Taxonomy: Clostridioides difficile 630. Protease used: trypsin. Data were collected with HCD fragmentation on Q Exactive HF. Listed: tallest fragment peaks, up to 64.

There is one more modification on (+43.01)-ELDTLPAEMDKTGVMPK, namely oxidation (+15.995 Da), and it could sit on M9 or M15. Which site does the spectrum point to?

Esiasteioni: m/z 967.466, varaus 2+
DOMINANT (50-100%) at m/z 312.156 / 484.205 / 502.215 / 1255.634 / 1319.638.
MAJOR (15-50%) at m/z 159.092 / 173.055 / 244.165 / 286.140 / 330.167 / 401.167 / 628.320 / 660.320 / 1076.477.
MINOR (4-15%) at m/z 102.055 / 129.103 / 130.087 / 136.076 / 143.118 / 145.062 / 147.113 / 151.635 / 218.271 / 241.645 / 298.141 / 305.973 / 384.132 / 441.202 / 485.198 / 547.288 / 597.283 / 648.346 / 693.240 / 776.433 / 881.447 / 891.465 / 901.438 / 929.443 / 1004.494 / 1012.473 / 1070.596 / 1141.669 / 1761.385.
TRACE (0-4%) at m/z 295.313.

The peptide is (+43.01)-ELDTLPAEMDKTGVM(+15.99)PK; the site is M15. ion(s): y5 at 547.288, y7 at 776.433 and y8 at 891.465 | fits: M15 | does not fit: M9.

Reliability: fairly high, 90%
Labelled peaks: 147.113 -> y1 | 244.165 -> y2 | 547.288 -> y5 | 648.346 -> y6 | 776.433 -> y7 | 891.465 -> y8 | 1319.638 -> y12 | 660.320 -> y12++ | 881.447 -> y16++ | 173.055 -> b1 | 286.140 -> b2 | 401.167 -> b3 | 502.215 -> b4 | 129.103 -> y1-H2O | 130.087 -> y1-NH3 | 1004.494 -> y9-H2O | 1255.634 -> y12-CH4SO | 628.320 -> y12-CH4SO++ | 484.205 -> b4-H2O | 597.283 -> b5-H2O | 145.062 -> a1 | 298.141 -> int. PAE | 312.156 -> int. LDT-H2O | 330.167 -> int. LDT | 102.055 -> imm. E